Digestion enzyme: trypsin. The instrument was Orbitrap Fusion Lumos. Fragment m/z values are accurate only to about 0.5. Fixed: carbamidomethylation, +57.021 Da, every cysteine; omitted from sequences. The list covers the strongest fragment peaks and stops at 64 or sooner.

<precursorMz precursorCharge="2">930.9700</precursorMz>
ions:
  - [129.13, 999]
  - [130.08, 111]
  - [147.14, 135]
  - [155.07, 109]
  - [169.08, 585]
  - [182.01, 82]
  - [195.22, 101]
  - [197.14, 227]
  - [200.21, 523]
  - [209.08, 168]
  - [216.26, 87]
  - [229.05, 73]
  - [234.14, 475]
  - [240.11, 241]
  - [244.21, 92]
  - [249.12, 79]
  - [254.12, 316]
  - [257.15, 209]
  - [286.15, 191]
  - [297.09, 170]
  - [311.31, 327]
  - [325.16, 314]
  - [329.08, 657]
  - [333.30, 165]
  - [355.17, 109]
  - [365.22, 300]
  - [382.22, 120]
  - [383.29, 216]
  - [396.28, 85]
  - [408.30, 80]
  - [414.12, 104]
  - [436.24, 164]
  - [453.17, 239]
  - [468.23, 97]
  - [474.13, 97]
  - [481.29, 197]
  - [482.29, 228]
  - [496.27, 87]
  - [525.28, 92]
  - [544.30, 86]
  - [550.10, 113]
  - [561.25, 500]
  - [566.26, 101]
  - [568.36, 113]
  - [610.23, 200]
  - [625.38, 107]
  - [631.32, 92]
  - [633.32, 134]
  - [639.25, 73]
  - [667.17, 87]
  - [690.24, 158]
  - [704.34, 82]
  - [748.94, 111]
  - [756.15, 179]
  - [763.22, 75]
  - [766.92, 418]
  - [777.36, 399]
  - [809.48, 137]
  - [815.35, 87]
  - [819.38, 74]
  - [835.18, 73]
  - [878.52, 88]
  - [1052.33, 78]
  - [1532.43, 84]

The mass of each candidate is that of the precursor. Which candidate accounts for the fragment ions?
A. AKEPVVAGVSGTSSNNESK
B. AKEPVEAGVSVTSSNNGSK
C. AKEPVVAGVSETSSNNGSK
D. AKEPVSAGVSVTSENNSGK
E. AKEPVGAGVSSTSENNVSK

Option E.

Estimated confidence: 99%
Labelled peaks: y1-H2O at 129.13 | b3 at 329.08 | b2 at 200.21 | y5 at 561.25 | y2 at 234.14 | y16(2+) at 766.92 | y7 at 777.36 | b3-H2O at 311.31 | y3 at 333.30 | y6 at 690.24 | b9 at 809.48 | y1 at 147.14 | a7 at 625.38 | b5 at 525.28 | y8 or b10-H2O at 878.52 | y5-NH3 at 544.30 | b2-H2O at 182.01 | b4-H2O at 408.30 | y10 at 1052.33